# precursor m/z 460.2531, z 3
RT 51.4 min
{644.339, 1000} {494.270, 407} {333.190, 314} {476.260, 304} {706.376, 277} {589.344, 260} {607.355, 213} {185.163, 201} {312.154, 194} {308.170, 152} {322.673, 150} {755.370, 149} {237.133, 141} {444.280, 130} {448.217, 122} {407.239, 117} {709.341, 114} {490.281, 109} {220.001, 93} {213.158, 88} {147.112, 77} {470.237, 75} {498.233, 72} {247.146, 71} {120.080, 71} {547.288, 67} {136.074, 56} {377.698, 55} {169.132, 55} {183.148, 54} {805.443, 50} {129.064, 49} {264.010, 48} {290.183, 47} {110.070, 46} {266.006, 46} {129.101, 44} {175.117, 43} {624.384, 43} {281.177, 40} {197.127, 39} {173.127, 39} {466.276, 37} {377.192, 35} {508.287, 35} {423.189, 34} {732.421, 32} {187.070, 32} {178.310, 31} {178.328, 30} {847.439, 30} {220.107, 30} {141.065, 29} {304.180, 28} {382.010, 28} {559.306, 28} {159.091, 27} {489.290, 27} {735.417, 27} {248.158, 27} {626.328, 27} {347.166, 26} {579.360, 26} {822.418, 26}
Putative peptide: VHAVSIQPVDWK (confident)
Modifications: none
Chemical formula: C64H99N17O17
Monoisotopic mass: 1377.7405 Da
Precursor error: -2.2 ppm
Share of listed intensity explained: 65%
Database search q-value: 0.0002
Neutral mass: 1377.737 Da
Peak labels: 147.112 y1, 333.190 y2, 448.217 y3, 547.288 y4, 644.339 y5, 322.673 y5 2+, 237.133 b2, 308.170 b3, 407.239 b4, 494.270 b5, 607.355 b6, 304.180 b6 2+, 735.417 b7, 129.101 y1-H2O, 626.328 y5-H2O, 755.370 y6-NH3, 377.698 y6-H2O 2+, 476.260 b5-H2O, 589.344 b6-H2O, 466.276 a5, 579.360 a6, 169.132 internal-PV-CO, 197.127 internal-PV, 312.154 internal-PVD, 498.233 internal-PVDW, 110.070 imm(H), 159.091 imm(W)

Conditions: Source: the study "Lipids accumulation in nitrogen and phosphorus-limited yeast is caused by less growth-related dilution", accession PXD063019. The study covers Yarrowia lipolytica and Rhodotorula toruloides. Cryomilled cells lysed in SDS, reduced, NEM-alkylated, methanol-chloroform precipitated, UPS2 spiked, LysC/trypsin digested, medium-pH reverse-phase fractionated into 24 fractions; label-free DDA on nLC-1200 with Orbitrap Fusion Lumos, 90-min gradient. Sample details: strain: IFO0880; material: cells; method: label-free data-dependent acquisition, Orbitrap Fusion Lumos. The protease here was trypsin. Fragmentation was carried out by HCD.